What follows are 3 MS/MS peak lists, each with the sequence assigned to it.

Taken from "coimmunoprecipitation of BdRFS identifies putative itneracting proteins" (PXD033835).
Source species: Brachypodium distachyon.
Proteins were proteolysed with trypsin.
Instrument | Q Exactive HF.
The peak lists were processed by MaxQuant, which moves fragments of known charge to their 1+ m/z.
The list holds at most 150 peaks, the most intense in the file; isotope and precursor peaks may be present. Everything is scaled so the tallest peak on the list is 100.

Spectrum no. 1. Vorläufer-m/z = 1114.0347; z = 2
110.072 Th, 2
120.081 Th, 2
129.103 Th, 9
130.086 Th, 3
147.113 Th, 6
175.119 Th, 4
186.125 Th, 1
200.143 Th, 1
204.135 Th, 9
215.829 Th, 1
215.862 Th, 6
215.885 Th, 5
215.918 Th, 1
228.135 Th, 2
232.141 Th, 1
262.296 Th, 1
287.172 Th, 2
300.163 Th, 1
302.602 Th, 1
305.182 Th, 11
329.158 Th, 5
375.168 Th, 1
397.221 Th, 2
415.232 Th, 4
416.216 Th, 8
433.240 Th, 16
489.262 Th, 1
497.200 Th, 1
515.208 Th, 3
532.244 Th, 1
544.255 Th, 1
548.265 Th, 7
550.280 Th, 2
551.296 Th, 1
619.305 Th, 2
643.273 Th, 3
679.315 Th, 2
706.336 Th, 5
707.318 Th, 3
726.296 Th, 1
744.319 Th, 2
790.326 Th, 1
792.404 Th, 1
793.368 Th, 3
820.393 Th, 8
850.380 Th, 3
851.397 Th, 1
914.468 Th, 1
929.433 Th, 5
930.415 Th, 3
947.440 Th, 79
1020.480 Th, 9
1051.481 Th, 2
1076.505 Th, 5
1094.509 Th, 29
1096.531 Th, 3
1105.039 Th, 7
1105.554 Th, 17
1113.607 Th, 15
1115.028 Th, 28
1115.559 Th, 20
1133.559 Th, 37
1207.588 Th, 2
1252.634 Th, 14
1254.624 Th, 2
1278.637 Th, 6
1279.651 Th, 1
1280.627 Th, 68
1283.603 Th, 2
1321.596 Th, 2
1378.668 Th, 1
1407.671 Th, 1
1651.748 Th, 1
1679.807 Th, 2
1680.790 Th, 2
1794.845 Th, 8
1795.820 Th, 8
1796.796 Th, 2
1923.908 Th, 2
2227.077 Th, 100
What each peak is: 147.113 [y1 +K], 204.135 [y2 +G], 305.182 [y3 +T], 433.240 [y4 +Q], 548.265 [y5 +D], 619.305 [y6 +A], 706.336 [y7 +S], 793.368 [y8 +S], 850.380 [y9 +G], 947.440 [y10 +P], 1094.509 [y11 +F], 1207.588 [y12 +I], 1278.637 [y13 +A], 1407.671 [y14 +E], 329.158 [b3 +GRD], 544.255 [b6 +GGT], 707.318 [b7 +Y], 820.393 [b8 +I], 1020.480 [b10 +EA], 1133.559 [b11 +I], 1280.627 [b12 +F], 1679.807 [b17], 1794.845 [b18 +D], 129.103 [y1-H2O], 130.086 [y1-NH3], 186.125 [y2-H2O], 287.172 [y3-H2O], 415.232 [y4-H2O], 416.216 [y4-NH3], 929.433 [y10-H2O], 930.415 [y10-NH3], 1076.505 [y11-H2O], 679.315 [a7], 792.404 [a8], 1252.634 [a12], 1105.039 [p-H2O(2+)], 515.208 [int. PGSSAD], 120.081 [immonium F], 1279.651 [y13 13C]
Candidates, best first:
  GRDGGTYIEAIFPGSSADQTGK - firm
Modified residues: none; Calculated monoisotopic mass: 2226.0553 Da; Matched intensity: 61%; Source protein: PDZ domain-containing protein (LOC100821847, I1H3B2); Position in protein: 103-124; Residues whose order the peaks leave open: G1-D3, G4-T6

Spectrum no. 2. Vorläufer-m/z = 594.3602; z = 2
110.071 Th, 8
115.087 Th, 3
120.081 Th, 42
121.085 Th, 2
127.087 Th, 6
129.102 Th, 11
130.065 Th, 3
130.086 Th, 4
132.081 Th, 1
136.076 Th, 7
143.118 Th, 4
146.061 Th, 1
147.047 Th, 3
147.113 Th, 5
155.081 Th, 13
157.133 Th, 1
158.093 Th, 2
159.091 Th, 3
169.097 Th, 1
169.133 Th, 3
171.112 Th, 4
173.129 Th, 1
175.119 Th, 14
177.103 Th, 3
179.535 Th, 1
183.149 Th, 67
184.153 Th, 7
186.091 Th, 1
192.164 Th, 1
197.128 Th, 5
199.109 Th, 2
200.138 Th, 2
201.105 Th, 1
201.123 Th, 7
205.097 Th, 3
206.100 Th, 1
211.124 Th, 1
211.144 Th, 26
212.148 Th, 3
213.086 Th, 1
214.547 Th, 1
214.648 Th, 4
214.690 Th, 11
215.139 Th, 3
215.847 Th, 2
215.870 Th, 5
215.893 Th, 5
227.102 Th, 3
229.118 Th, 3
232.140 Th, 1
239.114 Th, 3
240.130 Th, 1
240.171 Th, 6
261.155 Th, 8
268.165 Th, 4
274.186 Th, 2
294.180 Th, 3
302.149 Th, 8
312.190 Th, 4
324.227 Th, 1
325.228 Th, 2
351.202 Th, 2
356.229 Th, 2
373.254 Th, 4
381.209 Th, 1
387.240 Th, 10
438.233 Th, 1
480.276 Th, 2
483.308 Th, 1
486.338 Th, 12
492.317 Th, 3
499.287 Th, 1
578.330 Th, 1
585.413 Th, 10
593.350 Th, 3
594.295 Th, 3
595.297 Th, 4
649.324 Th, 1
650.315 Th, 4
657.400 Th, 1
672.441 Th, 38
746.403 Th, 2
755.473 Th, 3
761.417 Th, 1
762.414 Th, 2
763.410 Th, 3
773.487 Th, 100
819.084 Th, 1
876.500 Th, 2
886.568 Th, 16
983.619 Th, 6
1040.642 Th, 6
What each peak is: 175.119 [y1 +R], 274.186 [y2 +V], 373.254 [y3 +V], 486.338 [y4 +I], 585.413 [y5 +V], 672.441 [y6 +S], 773.487 [y7 +T], 387.240 [y7(2+)], 886.568 [y8 +I], 983.619 [y9 +P], 492.317 [y9(2+)], 1040.642 [y10 +G], 205.097 [b2 +FG], 302.149 [b3 +P], 158.093 [y1-NH3], 356.229 [y3-NH3], 755.473 [y7-H2O], 483.308 [y9-H2O(2+)], 177.103 [a2], 127.087 [int. GP-CO], 155.081 [int. GP], 183.149 [int. PI-CO], 197.128 [int. IT-H2O], 211.144 [int. PI], 215.139 [int. IT], 268.165 [int. GPI], 294.180 [int. PIT-H2O], 312.190 [int. PIT], 120.081 [immonium F], 121.085 [immonium F 13C], 184.153 [int. PI-CO 13C], 212.148 [int. PI 13C]
Candidates, best first:
  FGPITSVIVVR - firm
Modified residues: none; Calculated monoisotopic mass: 1186.7074 Da; Matched intensity: 71%; Source protein: Polyadenylate-binding protein (LOC100828713, I1I2S0); Position in protein: 244-254; Residues whose order the peaks leave open: none

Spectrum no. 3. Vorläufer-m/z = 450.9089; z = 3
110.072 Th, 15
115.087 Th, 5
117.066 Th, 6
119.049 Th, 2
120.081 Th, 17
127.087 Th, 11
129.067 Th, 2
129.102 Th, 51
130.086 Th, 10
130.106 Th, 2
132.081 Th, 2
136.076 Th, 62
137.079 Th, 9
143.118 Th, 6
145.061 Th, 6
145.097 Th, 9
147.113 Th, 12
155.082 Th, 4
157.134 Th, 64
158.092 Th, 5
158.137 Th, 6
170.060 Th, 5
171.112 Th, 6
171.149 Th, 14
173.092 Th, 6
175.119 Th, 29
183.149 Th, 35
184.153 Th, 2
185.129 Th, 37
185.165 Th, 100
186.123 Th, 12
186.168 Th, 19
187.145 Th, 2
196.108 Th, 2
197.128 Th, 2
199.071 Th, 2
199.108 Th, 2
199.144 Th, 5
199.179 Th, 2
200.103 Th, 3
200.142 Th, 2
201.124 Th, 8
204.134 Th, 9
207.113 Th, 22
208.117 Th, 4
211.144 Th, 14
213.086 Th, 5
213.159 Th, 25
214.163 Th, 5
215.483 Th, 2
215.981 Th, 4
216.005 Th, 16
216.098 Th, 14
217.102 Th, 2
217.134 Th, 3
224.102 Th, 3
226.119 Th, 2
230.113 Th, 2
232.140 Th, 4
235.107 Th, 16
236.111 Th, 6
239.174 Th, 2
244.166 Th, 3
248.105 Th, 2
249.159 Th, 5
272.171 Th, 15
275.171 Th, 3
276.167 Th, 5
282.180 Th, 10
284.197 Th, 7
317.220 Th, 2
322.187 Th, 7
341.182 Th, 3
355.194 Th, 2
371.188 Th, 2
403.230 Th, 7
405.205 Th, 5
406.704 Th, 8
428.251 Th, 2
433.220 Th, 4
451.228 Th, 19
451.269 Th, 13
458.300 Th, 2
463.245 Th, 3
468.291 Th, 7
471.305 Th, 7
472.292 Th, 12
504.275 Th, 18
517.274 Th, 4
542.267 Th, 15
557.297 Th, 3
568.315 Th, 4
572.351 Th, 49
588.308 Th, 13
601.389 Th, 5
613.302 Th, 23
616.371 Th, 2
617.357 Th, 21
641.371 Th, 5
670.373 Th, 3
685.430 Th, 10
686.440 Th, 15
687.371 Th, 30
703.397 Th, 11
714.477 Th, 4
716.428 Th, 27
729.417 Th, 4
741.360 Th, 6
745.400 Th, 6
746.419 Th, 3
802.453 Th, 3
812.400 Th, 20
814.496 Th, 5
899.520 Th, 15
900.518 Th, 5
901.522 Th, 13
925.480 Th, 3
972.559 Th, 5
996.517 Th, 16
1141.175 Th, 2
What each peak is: 175.119 [y1 +R], 276.167 [y2 +T], 405.205 [y3 +E], 542.267 [y4 +H], 613.302 [y5 +A], 741.360 [y6 +Q], 371.188 [y6(2+)], 812.400 [y7 +A], 406.704 [y7(2+)], 925.480 [y8 +L], 463.245 [y8(2+)], 996.517 [y9 +A], 145.061 [b2 +GS], 355.194 [b4 +PL], 158.092 [y1-NH3], 224.102 [b3-H2O], 117.066 [a2], 110.072 [immonium H]
Candidates, best first:
  GSPLALAQAHETR - good
Modified residues: none; Calculated monoisotopic mass: 1349.7052 Da; Matched intensity: 13%; Source protein: Porphobilinogen deaminase, chloroplastic (LOC100836032, I1HXN5); Position in protein: 55-67; Residues whose order the peaks leave open: G1-S2, P3-L4